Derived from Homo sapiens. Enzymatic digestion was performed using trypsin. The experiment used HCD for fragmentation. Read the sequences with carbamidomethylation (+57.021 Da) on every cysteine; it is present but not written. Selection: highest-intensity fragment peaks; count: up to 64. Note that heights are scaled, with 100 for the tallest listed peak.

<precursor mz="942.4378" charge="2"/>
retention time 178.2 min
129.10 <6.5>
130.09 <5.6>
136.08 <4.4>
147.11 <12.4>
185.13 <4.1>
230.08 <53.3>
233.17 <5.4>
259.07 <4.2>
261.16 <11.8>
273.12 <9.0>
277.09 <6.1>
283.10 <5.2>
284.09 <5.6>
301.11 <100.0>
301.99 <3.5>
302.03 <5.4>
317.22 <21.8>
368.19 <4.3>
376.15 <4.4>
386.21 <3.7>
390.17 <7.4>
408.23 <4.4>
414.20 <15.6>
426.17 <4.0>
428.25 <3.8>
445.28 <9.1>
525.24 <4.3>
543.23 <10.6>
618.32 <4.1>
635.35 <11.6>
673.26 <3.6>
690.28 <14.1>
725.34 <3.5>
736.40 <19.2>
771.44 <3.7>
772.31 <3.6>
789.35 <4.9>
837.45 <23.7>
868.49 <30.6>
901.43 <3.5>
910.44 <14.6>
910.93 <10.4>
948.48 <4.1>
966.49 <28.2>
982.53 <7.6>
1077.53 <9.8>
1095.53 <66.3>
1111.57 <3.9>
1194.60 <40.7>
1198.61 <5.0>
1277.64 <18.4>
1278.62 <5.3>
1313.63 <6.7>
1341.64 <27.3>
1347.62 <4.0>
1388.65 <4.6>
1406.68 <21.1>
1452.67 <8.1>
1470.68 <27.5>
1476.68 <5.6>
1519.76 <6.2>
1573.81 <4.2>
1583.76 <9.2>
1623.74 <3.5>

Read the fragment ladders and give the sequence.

Precursor: m/z 942.4378; charge: 2+; neutral mass: 1882.861 Da.

y ladder, starting at 19.018 for water plus a proton, read from the C-terminus:
y1 147.11: +128.09 = K
y3 317.22: +170.11 = possibly A + V, or G + L/I (order not shown)
y4 445.28: +128.06 = Q
y5 635.35: +190.07 = W(+3.99)
y6 736.40: +101.05 = T
y7 837.45: +101.05 = T
y8 966.49: +129.04 = E
y9 1095.53: +129.04 = E
y10 1194.60: +99.07 = V
y11 1341.64: +147.04 = M(+15.99)
y12 1470.68: +129.04 = E
y13 1583.76: +113.08 = L/I
Last y ion to MH+: 300.11 = possibly H + Y, or N + W (order not shown)

b series from the N-terminal end, starting value H+ (1.007):
b2 230.08: +229.07 = possibly D + N (order not shown)
b3 301.11: +71.03 = A
b4 414.20: +113.09 = L/I
b6 690.28: +276.08 = possibly E + M(+15.99) (order not shown)
b7 789.35: +99.07 = V

These singly charged ions give only part of the sequence: [gap 229.07]ALEM[+15.9949]VEETTW[+3.9949]Q[gap 170.11]K. Each L may be isoleucine.

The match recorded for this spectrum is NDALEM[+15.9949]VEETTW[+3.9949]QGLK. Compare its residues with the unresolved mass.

ND accounts for the 229.07 gap (calc. 229.070).
GL accounts for the 170.11 gap (calc. 170.106).
Whole peptide: calculated 1882.862 Da, measured 1882.861.

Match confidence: 90%
Fragment matches: 147.11 -> y1, 317.22 -> y3, 445.28 -> y4, 635.35 -> y5, 736.40 -> y6, 837.45 -> y7, 966.49 -> y8, 1095.53 -> y9, 1194.60 -> y10, 1341.64 -> y11, 1470.68 -> y12, 1583.76 -> y13, 230.08 -> b2, 301.11 -> b3, 414.20 -> b4, 690.28 -> b6, 789.35 -> b7, 129.10 -> y1-18, 130.09 -> y1-17, 428.25 -> y4-17, 618.32 -> y5-17, 948.48 -> y8-18, 1077.53 -> y9-18, 1277.64 -> y11-64, 1406.68 -> y12-64, 1452.67 -> y12-18, 1519.76 -> y13-64, 283.10 -> b3-18, 284.09 -> b3-17, 525.24 -> b5-18, 673.26 -> b6-17, 772.31 -> b7-17, 273.12 -> a3, 386.21 -> a4, 910.44 -> precursor-64^2, 185.13 -> AL internal, 259.07 -> EM[+15.9949]-18 internal, 277.09 -> EM[+15.9949] internal, 376.15 -> EM[+15.9949]V internal, 390.17 -> LEM[+15.9949] internal